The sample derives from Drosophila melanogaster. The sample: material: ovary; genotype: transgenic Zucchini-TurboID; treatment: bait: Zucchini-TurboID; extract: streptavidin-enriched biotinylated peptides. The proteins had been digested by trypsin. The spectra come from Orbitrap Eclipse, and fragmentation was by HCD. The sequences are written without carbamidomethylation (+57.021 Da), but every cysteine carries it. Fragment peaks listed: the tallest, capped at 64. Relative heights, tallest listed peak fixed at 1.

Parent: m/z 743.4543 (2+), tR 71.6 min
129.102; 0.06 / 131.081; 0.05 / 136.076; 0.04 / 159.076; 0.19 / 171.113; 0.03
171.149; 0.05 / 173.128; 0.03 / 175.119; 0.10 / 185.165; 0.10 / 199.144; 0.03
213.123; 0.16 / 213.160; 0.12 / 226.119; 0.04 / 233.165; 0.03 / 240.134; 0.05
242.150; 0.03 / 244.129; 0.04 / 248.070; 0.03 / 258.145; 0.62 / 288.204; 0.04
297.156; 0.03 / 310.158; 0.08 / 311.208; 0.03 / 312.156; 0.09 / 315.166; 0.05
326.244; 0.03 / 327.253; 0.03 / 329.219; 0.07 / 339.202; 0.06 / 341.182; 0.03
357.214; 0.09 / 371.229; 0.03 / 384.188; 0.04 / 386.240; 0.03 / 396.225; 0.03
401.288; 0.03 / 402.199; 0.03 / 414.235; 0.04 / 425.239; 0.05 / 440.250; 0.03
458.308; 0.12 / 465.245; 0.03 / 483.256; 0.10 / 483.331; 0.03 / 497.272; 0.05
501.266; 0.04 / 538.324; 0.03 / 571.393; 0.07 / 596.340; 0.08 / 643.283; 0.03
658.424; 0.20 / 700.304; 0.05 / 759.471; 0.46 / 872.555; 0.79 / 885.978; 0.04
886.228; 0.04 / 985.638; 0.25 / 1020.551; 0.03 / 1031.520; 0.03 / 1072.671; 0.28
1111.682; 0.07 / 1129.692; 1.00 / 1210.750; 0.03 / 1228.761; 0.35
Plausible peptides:
#1 SAVVGSIITSLGILR (almost certain, 99%)
Molecular formula: C66H120N18O20
Theoretical neutral mass: 1484.8926 Da
Precursor error: +1.0 ppm
Matched intensity: 79%
From protein: GH07286p (Dmel\CG13850, Q9VD14)
Observed mass: 1484.894 Da
Annotated peaks:
129.102; 0.06 (unknown) / 131.081; 0.05 (a2) / 136.076; 0.04 (unknown) / 159.076; 0.19 (b2) / 171.113; 0.03 (internal-AV)
171.149; 0.05 (internal-VV-28) / 173.128; 0.03 (unknown) / 175.119; 0.10 (y1) / 185.165; 0.10 (unknown) / 199.144; 0.03 (internal-VV)
213.123; 0.16 (unknown) / 213.160; 0.12 (unknown) / 226.119; 0.04 (internal-VGS-18) / 233.165; 0.03 (unknown) / 240.134; 0.05 (b3-18)
242.150; 0.03 (unknown) / 244.129; 0.04 (internal-VGS) / 248.070; 0.03 (unknown) / 258.145; 0.62 (b3) / 288.204; 0.04 (y2)
297.156; 0.03 (unknown) / 310.158; 0.08 (unknown) / 311.208; 0.03 (unknown) / 312.156; 0.09 (unknown) / 315.166; 0.05 (unknown)
326.244; 0.03 (unknown) / 327.253; 0.03 (unknown) / 329.219; 0.07 (a4) / 339.202; 0.06 (b4-18) / 341.182; 0.03 (unknown)
357.214; 0.09 (b4) / 371.229; 0.03 (internal-GSII) / 384.188; 0.04 (unknown) / 386.240; 0.03 (a5) / 396.225; 0.03 (b5-18)
401.288; 0.03 (y3) / 402.199; 0.03 (unknown) / 414.235; 0.04 (b5) / 425.239; 0.05 (unknown) / 440.250; 0.03 (unknown)
458.308; 0.12 (y4) / 465.245; 0.03 (unknown) / 483.256; 0.10 (b6-18) / 483.331; 0.03 (unknown) / 497.272; 0.05 (unknown)
501.266; 0.04 (b6) / 538.324; 0.03 (unknown) / 571.393; 0.07 (y5) / 596.340; 0.08 (b7-18) / 643.283; 0.03 (unknown)
658.424; 0.20 (y6) / 700.304; 0.05 (unknown) / 759.471; 0.46 (y7) / 872.555; 0.79 (y8) / 885.978; 0.04 (unknown)
886.228; 0.04 (unknown) / 985.638; 0.25 (y9) / 1020.551; 0.03 (unknown) / 1031.520; 0.03 (unknown) / 1072.671; 0.28 (y10)
1111.682; 0.07 (y11-18) / 1129.692; 1.00 (y11) / 1210.750; 0.03 (y12-18) / 1228.761; 0.35 (y12)